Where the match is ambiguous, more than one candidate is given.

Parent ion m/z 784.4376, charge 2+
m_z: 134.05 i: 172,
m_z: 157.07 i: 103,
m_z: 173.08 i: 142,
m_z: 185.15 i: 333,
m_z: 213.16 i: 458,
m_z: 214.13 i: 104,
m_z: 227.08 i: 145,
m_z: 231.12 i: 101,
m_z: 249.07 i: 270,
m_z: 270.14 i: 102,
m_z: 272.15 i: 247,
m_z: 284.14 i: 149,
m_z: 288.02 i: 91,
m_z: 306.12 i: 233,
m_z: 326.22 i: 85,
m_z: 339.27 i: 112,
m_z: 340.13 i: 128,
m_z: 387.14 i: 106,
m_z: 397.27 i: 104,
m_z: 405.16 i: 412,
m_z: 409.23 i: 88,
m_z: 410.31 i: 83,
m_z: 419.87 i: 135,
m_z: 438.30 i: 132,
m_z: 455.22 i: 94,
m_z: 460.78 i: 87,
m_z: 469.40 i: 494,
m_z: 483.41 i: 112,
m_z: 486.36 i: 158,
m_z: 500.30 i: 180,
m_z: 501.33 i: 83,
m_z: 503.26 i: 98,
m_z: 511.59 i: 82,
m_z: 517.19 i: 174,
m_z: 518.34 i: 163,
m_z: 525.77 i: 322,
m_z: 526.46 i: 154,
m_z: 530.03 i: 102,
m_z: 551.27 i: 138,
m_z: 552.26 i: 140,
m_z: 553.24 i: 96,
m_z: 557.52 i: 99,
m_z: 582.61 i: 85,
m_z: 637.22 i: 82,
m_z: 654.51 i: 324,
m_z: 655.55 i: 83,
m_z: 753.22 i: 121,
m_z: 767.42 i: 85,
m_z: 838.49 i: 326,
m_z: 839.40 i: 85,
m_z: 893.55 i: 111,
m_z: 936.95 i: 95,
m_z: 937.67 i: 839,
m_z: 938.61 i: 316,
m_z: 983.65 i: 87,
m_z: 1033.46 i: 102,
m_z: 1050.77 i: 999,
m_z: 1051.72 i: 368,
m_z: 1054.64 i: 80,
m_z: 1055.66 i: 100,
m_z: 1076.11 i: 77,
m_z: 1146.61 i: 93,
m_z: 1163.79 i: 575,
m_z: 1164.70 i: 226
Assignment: SKGINPGLAVIIVGDD [secure, 99%]
Chemical formula: C69H118N18O23; Theoretical neutral mass: 1566.8617 Da; Explained intensity: 52%; Bonds covered: 10 of 15; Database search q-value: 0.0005; Species: Ruminiclostridium cellulolyticum; Precursor neutral mass: 1566.861 Da
Fragment assignments:
* 134.05 = y1
* 231.12 = y2-H2O
* 249.07 = y2
* 306.12 = y3
* 387.14 = y4-H2O
* 405.16 = y4
* 419.87 = b9^2
* 469.40 = b10^2
* 500.30 = b5
* 654.51 = b7
* 655.55 = b7+i
* 767.42 = b8
* 838.49 = b9
* 839.40 = b9+i
* 937.67 = b10
* 938.61 = b10+i
* 1050.77 = b11
* 1051.72 = b11+i
* 1163.79 = b12
* 1164.70 = b12+i

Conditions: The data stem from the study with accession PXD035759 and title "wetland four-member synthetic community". Sample details: organism: Ruminiclostridium cellulolyticum + Desulfovibrio vulgaris + Methanospirillum hungatei + Methanosaeta concilii; strain: H10 + Hildenborough + JF-1 + GP6; material: cells (quad-culture cell pellet); medium: modified VM medium with 10 g/L cellulose. The proteins had been digested by trypsin. Fragmentation by HCD; spectra measured on LTQ Orbitrap Elite. Fragment m/z values are accurate only to about 0.5.